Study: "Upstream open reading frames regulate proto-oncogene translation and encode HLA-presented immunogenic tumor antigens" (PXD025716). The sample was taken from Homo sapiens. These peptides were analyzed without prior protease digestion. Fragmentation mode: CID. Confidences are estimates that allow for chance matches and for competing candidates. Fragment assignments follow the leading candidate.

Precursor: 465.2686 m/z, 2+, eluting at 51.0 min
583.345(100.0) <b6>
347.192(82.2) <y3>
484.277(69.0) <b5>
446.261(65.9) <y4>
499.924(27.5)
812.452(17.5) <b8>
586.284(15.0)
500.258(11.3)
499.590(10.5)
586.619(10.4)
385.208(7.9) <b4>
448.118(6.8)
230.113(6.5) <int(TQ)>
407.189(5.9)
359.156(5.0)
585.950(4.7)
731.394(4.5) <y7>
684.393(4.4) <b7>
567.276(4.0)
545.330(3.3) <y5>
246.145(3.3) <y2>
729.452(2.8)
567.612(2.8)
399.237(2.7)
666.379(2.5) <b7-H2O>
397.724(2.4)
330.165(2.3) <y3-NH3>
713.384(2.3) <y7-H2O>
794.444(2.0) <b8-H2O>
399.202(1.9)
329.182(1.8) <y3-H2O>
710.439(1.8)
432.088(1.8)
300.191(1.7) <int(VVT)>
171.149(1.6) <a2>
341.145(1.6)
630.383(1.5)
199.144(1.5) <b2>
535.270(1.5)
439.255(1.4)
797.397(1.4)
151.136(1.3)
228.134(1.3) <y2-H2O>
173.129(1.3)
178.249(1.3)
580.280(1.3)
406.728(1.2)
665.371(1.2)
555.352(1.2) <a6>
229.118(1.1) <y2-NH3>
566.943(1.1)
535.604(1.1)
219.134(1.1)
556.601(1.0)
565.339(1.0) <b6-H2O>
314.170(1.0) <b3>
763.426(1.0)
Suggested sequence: VVDAVVTQV
ID confidence: 0.99
Formula: C41H72N10O14 | Mass error: -0.3 ppm | Intensity explained: 74% | Bonds covered: 7 of 8 | Protein match: DNA-directed RNA polymerase II subunit RPB7 (POLR2G, P62487) | Position in protein: 84-92 | Species: Homo sapiens | Measured neutral mass: 928.523 Da | Order not shown by the fragments: none